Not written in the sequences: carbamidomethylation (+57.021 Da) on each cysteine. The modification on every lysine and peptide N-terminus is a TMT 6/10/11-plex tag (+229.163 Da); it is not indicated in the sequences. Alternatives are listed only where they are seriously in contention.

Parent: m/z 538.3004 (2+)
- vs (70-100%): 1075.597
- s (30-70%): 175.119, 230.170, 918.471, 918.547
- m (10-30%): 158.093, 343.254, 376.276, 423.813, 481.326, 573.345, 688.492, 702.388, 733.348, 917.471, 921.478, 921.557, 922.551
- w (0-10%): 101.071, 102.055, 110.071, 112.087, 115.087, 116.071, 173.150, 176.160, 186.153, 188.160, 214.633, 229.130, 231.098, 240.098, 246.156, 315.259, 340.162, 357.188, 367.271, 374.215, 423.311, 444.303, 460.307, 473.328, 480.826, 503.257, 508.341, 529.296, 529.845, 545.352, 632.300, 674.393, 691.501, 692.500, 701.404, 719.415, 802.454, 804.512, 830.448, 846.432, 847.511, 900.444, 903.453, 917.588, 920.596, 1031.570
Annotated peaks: {"y(1) +R": 175.119, "y(2) +A": 246.156, "y(3) +Q": 374.215, "y(4) +E": 503.257, "y(5) +E": 632.300, "y(6) +T": 733.348, "b(1) +L": 343.254, "b(2) +T": 444.303, "b(3) +E": 573.345, "b(4) +E": 702.388, "b(5) +Q": 830.448, "y(1)-NH3": 158.093, "y(2)-NH3": 229.130, "y(3)-NH3": 357.188, "a(1)": 315.259, "a(3)": 545.352, "a(4)": 674.393, "a(5)": 802.454, "p-H2O^2": 529.296, "p": 1075.597, "Q immonium": 101.071, "E immonium": 102.055, "R-NH3 immonium": 112.087, "whole tag": 230.170}
Possible sequences:
* LTEEQAR - 75%
* ITEEQAR - 20%
Mass alone cannot separate the I and L versions.

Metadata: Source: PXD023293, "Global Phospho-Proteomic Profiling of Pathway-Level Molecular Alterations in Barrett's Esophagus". The sample is from Homo sapiens. Recorded for this sample: material: esophageal biopsy; multiplexed: Barrett's esophagus, paired adjacent normal and non-Barrett's control biopsies. Cleavage enzyme: trypsin. The instrument was Q Exactive HF-X. Fragment m/z values are singly charged equivalents where a charge could be assigned, and as recorded otherwise.